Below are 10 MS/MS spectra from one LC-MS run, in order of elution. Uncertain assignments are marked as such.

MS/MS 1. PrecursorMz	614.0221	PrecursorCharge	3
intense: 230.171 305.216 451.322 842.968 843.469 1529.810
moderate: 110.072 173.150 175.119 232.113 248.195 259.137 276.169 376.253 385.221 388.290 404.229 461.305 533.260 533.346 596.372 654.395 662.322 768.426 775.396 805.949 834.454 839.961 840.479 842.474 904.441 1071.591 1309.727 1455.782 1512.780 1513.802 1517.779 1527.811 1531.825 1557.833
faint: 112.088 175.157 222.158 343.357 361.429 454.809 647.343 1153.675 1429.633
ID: [TMTpro]-AQK[TMTpro]ELEEQTR
Probability: 90%
Alternatives: none close
Mods: a TMTpro tag on the N-terminus and a TMTpro tag on K3
Elemental formula: C66[13C]14H136N18[15N]4O26
Cleavages seen: 8 of 9
Observed mass: 1839.044 Da
Marked peaks: 112.088 = immonium R-NH3, 175.119 = y1, 259.137 = y2-NH3, 276.169 = y2, 305.216 = whole tag, 376.253 = b1, 404.229 = y3, 533.260 = y4, 654.395 = b6++, 662.322 = y5, 775.396 = y6, 904.441 = y7

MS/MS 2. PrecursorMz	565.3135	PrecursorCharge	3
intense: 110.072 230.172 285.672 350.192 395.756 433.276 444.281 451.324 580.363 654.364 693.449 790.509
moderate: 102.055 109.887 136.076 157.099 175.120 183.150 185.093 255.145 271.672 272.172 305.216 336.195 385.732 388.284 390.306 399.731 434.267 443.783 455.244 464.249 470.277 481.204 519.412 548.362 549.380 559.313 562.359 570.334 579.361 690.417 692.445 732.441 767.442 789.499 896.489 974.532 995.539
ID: [TMTpro]-QHEVEIPSPTPR
Probability: 99%
Alternatives: none close
Mods: a TMTpro tag on the N-terminus
Elemental formula: C68[13C]7H121N19[15N]2O23
Cleavages seen: 9 of 11
Observed mass: 1692.919 Da
Marked peaks: 102.055 = immonium E, 110.072 = immonium H, 175.120 = y1, 255.145 = y2-NH3, 272.172 = y2, 285.672 = b2++, 305.216 = whole tag, 350.192 = b3++, 399.731 = b4++, 433.276 = b1, 455.244 = b5-H2O++, 464.249 = b5++, 470.277 = y4, 559.313 = precursor-H2O+++, 570.334 = b2, 654.364 = y6, 767.442 = y7, 896.489 = y8

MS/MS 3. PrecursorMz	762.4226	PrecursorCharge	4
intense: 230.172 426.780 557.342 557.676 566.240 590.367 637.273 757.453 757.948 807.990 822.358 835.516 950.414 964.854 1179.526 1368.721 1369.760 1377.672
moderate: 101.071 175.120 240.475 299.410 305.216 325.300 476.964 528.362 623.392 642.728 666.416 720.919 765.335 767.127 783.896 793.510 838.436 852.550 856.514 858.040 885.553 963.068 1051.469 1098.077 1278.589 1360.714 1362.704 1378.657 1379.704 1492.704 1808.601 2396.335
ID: [TMTpro]-K[TMTpro]DGNK[TMTpro]VDVVGATQGQAGSC[Carbamidomethyl]SR
Probability: 99%
Alternatives: none close
Mods: a TMTpro tag on the N-terminus, a TMTpro tag on K1, a TMTpro tag on K5 and carbamidomethylation on C19
Elemental formula: C108[13C]21H219N33[15N]6O42S
Cleavages seen: 12 of 20
Observed mass: 3045.661 Da
Marked peaks: 101.071 = immonium Q, 175.120 = y1, 305.216 = whole tag, 426.780 = b2++, 557.342 = b7+++, 557.676 = b7+++ isotope, 566.240 = y5, 590.367 = b8+++, 623.392 = b9+++, 637.273 = y6, 765.335 = y7, 822.358 = y8, 835.516 = b7++, 852.550 = b2, 950.414 = y9, 1051.469 = y10, 1098.077 = y19++, 1179.526 = y12, 1278.589 = y13, 1377.672 = y14, 1492.704 = y15

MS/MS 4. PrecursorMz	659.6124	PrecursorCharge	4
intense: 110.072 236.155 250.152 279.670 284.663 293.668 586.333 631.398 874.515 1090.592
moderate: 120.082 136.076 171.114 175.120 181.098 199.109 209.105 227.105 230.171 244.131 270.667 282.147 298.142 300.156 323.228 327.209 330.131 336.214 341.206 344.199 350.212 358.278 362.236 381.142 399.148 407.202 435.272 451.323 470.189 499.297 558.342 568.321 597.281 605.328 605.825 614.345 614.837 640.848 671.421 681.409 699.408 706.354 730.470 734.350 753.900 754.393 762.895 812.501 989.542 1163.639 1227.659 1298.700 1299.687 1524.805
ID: [TMTpro]-GHSLLPTTPEAHTDGSVPVFIR
Probability: 99%
Alternatives: none close
Mods: a TMTpro tag on the N-terminus
Elemental formula: C112[13C]7H188N30[15N]2O35
Cleavages seen: 15 of 21
Observed mass: 2634.420 Da
Marked peaks: 110.072 = immonium H, 120.082 = immonium F, 171.114 = int PT-CO, 175.120 = y1, 181.098 = int PT-H2O, 199.109 = int PT, 209.105 = int AH, 227.105 = int PE, 244.131 = int GSV, 250.152 = b2++, 282.147 = int PTT-H2O, 284.663 = b3-H2O++, 293.668 = b3++, 298.142 = int PEA, 300.156 = int PTT, 341.206 = b4-H2O++, 344.199 = int PVF, 350.212 = b4++, 362.236 = b1, 435.272 = y3, 499.297 = b2, 558.342 = a3, 568.321 = b3-H2O, 586.333 = b3, 605.328 = y11-H2O++, 605.825 = y11-NH3++, 631.398 = y5, 640.848 = y12-H2O++, 671.421 = a4, 681.409 = b4-H2O, 699.408 = b4, 730.470 = y6, 753.900 = y14-H2O++, 754.393 = y14-NH3++, 762.895 = y14++, 812.501 = b5, 874.515 = y8, 989.542 = y9, 1090.592 = y10, 1227.659 = y11, 1298.700 = y12, 1524.805 = y14

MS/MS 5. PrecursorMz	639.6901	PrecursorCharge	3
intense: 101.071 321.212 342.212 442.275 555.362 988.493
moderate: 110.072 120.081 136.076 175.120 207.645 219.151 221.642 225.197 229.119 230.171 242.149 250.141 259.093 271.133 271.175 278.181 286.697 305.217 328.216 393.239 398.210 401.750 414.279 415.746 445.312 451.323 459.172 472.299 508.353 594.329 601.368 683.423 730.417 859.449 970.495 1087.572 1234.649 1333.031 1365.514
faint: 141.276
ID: [TMTpro]-HLQFVEEEAELLR
Probability: 99%
Alternatives: none close
Mods: a TMTpro tag on the N-terminus
Elemental formula: C80[13C]7H138N20[15N]2O26
Cleavages seen: 9 of 12
Observed mass: 1916.048 Da
Marked peaks: 101.071 = immonium Q, 110.072 = immonium H, 120.081 = immonium F, 175.120 = y1, 221.642 = b1++, 229.119 = int VE, 242.149 = int LQ, 259.093 = int EE, 271.175 = y2-NH3, 278.181 = b2++, 305.217 = whole tag, 342.212 = b3++, 414.279 = a1, 415.746 = b4++, 442.275 = b1, 459.172 = int EEEA, 555.362 = b2, 594.329 = b7++, 601.368 = y5, 683.423 = b3, 730.417 = y6, 859.449 = y7, 970.495 = y8-H2O, 988.493 = y8, 1087.572 = y9, 1234.649 = y10

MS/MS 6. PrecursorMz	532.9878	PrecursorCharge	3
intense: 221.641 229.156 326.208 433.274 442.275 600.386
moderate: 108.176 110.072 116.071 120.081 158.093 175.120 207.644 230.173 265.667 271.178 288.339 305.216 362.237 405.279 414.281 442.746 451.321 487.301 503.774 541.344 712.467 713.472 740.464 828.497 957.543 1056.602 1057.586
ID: [TMTpro]-HVVEDLIAQIR
Probability: 99%
Alternatives: none close
Mods: a TMTpro tag on the N-terminus
Elemental formula: C65[13C]7H122N18[15N]2O20
Cleavages seen: 8 of 10
Observed mass: 1595.942 Da
Marked peaks: 110.072 = immonium H, 158.093 = y1-NH3, 175.120 = y1, 221.641 = b1++, 271.178 = b2++, 305.216 = whole tag, 414.281 = a1, 442.275 = b1, 442.746 = b5++, 487.301 = y4, 541.344 = b2, 600.386 = y5, 713.472 = y6, 828.497 = y7, 957.543 = y8, 1056.602 = y9

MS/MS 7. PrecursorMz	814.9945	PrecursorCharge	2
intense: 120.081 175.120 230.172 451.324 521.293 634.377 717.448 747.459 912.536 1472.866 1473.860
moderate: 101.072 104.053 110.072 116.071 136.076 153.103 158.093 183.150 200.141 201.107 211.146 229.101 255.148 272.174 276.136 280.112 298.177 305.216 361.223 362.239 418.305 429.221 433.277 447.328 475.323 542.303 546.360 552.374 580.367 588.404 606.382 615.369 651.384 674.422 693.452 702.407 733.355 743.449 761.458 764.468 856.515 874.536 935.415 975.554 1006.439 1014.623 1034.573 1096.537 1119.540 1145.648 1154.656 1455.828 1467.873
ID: [TMTpro]-GLIEPISMIVPR
Probability: 99%
Alternatives: none close
Mods: a TMTpro tag on the N-terminus
Elemental formula: C68[13C]7H130N16[15N]2O19S
Cleavages seen: 9 of 11
Observed mass: 1627.974 Da
Marked peaks: 104.053 = immonium M, 158.093 = y1-NH3, 175.120 = y1, 255.148 = y2-NH3, 272.174 = y2, 298.177 = int PIS, 305.216 = whole tag, 362.239 = b1, 429.221 = int PISM, 447.328 = a2, 475.323 = b2, 521.293 = y9++, 542.303 = int PISMI, 588.404 = b3, 615.369 = y5, 634.377 = y11++, 702.407 = y6, 717.448 = b4, 912.536 = y8, 1014.623 = b7, 1145.648 = b8, 1154.656 = y10
Another precursor seems to contribute: [TMTpro]-SEIIPMFSNLASDEQDSVR (3+), giving 361.223 = y3, 733.355 = y6, 747.459 = b4, 935.415 = y8, 975.554 = b6, 1119.540 = y10

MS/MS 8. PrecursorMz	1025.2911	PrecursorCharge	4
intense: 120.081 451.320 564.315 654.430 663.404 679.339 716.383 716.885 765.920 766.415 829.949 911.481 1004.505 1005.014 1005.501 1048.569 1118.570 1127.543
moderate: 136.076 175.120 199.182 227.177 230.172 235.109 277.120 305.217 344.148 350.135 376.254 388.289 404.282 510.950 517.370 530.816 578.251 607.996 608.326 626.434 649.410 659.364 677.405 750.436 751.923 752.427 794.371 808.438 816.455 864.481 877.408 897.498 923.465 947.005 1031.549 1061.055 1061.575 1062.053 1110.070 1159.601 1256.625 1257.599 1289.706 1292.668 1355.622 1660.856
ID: [TMTpro]-VLHPPPDQENVQYADLDFEAILLQPSNSPDK[TMTpro]
Probability: 99%
Alternatives: none close
Mods: a TMTpro tag on the N-terminus and a TMTpro tag on K31
Elemental formula: C172[13C]14H287N41[15N]4O58
Cleavages seen: 20 of 30
Observed mass: 4097.135 Da
Marked peaks: 120.081 = immonium F, 136.076 = immonium Y, 199.182 = int IL-CO, 227.177 = int IL, 235.109 = int YA, 277.120 = int FE, 305.217 = whole tag, 344.148 = int DLD, 350.135 = int YAD, 404.282 = b1, 451.320 = y1, 517.370 = b2, 530.816 = b7++, 626.434 = a3, 654.430 = b3, 659.364 = b9++, 663.404 = y3, 716.383 = b10++, 716.885 = b10++ isotope, 750.436 = y4, 765.920 = b11++, 766.415 = b11++ isotope, 829.949 = b12++, 864.481 = y5, 911.481 = b13++, 947.005 = b14++, 1004.505 = b15++, 1005.014 = b15++ isotope, 1048.569 = y7, 1061.055 = b16++, 1118.570 = b17++, 1159.601 = y8-NH3, 1256.625 = b19++, 1289.706 = y9

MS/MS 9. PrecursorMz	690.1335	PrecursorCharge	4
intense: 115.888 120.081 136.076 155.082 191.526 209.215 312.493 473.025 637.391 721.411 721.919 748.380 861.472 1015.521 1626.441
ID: [TMTpro]-GAEDALVTLNMVPGVSVYGEK[TMTpro]
Probability: 60%
Alternatives: none close
Observed mass: 2756.505 Da
Marked peaks: 136.076 = immonium Y, 637.391 = y3, 748.380 = b5, 861.472 = b6

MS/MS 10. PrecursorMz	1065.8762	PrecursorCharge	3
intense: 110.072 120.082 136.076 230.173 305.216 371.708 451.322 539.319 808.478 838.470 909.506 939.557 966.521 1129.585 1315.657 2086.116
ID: [TMTpro]-SFLADAGYGEQELDANSALMELDK[TMTpro]
Probability: 90%
Alternatives: none close
Mods: a TMTpro tag on the N-terminus and a TMTpro tag on K24
Elemental formula: C127[13C]14H221N29[15N]4O48S
Cleavages seen: 8 of 23
Observed mass: 3194.607 Da
Marked peaks: 120.082 = immonium F, 136.076 = immonium Y, 305.216 = whole tag, 451.322 = y1, 539.319 = b2, 808.478 = y4, 838.470 = b5, 909.506 = b6, 966.521 = b7, 1129.585 = b8, 1315.657 = b10

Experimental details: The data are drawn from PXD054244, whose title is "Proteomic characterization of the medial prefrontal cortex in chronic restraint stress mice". Sample organism: Mus musculus. Conditions of this sample: material: medial prefrontal cortex. Enzyme: trypsin. Data were collected on Orbitrap Fusion Lumos.